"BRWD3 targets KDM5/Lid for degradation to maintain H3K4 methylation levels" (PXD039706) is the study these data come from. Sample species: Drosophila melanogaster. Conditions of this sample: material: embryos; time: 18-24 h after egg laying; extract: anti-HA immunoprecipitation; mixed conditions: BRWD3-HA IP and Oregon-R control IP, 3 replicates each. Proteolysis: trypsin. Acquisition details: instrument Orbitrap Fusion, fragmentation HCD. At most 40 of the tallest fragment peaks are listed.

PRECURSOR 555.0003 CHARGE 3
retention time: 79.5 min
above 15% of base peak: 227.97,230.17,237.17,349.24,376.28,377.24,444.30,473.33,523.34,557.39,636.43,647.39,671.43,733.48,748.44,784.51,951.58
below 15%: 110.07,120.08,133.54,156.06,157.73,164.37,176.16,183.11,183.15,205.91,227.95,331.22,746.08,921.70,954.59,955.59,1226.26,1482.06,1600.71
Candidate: [TMT6plex]-TILNLMTSSPK[TMT6plex]
Posterior probability: 99%
Mods: a TMT 6/10/11-plex tag on the N-terminus and a TMT 6/10/11-plex tag on K11
Formula: C68[13C]8H133N15[15N]2O21S
Calculated mass: 1661.9792 Da
Error: -0.1 ppm
Bond coverage: 9 of 10
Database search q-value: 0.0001
Ion assignments:
230.17	cleaved tag
671.43	b4
473.33	y2
376.28	y1
444.30	b2
784.51	b5
557.39	b3
237.17	y2²⁺
647.39	y4
748.44	y5
331.22	b1